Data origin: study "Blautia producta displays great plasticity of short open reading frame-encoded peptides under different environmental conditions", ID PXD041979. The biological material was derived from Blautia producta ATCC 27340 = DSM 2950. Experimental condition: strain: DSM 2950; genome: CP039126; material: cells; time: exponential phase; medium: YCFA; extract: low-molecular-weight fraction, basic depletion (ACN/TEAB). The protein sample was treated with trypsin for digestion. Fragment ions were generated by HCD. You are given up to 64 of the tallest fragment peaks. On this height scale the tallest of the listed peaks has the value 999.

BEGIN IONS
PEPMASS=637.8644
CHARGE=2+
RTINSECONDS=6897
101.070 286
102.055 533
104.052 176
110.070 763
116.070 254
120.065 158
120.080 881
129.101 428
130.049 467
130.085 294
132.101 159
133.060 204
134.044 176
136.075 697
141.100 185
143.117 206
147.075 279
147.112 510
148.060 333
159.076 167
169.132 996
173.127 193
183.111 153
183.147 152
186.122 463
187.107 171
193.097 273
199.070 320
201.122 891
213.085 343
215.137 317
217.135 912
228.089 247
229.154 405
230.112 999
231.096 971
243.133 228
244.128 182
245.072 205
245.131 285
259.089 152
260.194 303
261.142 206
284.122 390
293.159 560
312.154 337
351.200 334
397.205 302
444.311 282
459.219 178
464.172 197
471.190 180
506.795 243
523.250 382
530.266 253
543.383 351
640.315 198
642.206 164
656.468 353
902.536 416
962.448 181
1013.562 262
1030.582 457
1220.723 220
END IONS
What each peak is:
101.070  Imm-Q
104.052  Imm-M
129.101  y1-H2O+
130.085  y1-NH3+
147.112  y1+
217.135  a2+
245.131  b2+
260.194  y2+
444.311  y4+
471.190  b4-NH3+
506.795  y9-H2O++
543.383  y5+
656.468  y6+
902.536  y8+
1013.562  y9-NH3+
1030.582  y9+
Candidates:
- LMQDMLVAILK - secure
Formula: C57H103N13O15S2; Calculated monoisotopic mass: 1273.7138 Da; Explained intensity: 25%; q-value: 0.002; Source protein: Uncharacterized protein (GXM18_17650, A0ABX6JER7); Protein's organism: Blautia producta; Order not shown by the fragments: L1-M2, D4-M5, A8-I9